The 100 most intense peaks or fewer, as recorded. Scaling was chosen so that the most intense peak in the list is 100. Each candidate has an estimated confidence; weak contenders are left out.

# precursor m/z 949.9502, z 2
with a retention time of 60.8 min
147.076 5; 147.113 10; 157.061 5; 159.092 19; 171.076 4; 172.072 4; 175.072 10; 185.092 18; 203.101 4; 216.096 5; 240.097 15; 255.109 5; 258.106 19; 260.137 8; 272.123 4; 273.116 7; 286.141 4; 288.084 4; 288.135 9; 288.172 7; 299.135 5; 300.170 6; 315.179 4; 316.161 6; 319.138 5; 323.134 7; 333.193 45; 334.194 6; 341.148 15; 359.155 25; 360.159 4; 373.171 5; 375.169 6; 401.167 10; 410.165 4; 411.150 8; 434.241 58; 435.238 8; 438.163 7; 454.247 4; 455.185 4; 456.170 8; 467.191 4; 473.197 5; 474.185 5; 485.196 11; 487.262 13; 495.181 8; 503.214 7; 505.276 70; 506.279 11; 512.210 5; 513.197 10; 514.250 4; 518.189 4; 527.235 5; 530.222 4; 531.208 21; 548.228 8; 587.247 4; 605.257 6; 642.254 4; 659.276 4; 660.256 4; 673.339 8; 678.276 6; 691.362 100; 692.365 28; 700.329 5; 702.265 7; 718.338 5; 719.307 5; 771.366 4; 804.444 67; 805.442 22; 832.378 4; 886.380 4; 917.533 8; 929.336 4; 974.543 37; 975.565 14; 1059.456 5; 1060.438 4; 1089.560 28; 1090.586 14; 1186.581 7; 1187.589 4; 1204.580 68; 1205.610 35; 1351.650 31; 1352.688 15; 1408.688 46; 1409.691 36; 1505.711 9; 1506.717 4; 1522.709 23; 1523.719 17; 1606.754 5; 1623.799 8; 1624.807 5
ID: SSTTNGFDDGIIWATWK (99%)
Elemental formula: C86H123N21O28
Error: +0.6 ppm
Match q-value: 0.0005
Protein: Fibrinogen gamma chain (Fgg, Q8VCM7)
Neutral mass: 1897.886 Da
Interpreted peaks:
- y1 +K, 147.113
- y2 +W, 333.193
- y3 +T, 434.241
- y4 +A, 505.276
- y5 +W, 691.362
- y6 +I, 804.444
- y7 +I, 917.533
- y8 +G, 974.543
- y9 +D, 1089.560
- y10 +D, 1204.580
- y11 +F, 1351.650
- y12 +G, 1408.688
- y13 +N, 1522.709
- y14 +T, 1623.799
- b2 +SS, 175.072
- b6, 548.228
- y2-NH3, 316.161
- y4-H2O, 487.262
- y5-H2O, 673.339
- y10-H2O, 1186.581
- y13-NH3, 1505.711
- y14-NH3, 1606.754
- b2-H2O, 157.061
- b3-H2O, 258.106
- b4-H2O, 359.155
- b5-H2O, 473.197
- b5-NH3, 474.185
- b6-H2O, 530.222
- b6-NH3, 531.208
- b7-NH3, 678.276
- a2, 147.076
- int NG, 172.072
- int TT-H2O, 185.092
- int TT, 203.101
- int TN, 216.096
- int TW-CO, 260.137
- int DGI, 286.141
- int DDG, 288.084
- int TW, 288.135
- int IW, 300.170
- int NGF, 319.138
- int DDGI, 401.167
- imm(W), 159.092
- y2 iso1, 334.194
- b4-H2O iso1, 360.159
- y4 iso1, 506.279
- y5 iso1, 692.365
- y6 iso1, 805.442
- y10-H2O iso1, 1187.589
- y12 iso1, 1409.691
- y13-NH3 iso1, 1506.717
- y13 iso1, 1523.719
- y14 iso1, 1624.807

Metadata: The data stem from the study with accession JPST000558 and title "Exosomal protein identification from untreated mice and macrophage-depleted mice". Source organism: Mus musculus. Sample conditions: material: plasma-derived exosomes; treatment: untreated. Digestion protease: trypsin. The mass spectrometer was Q Exactive.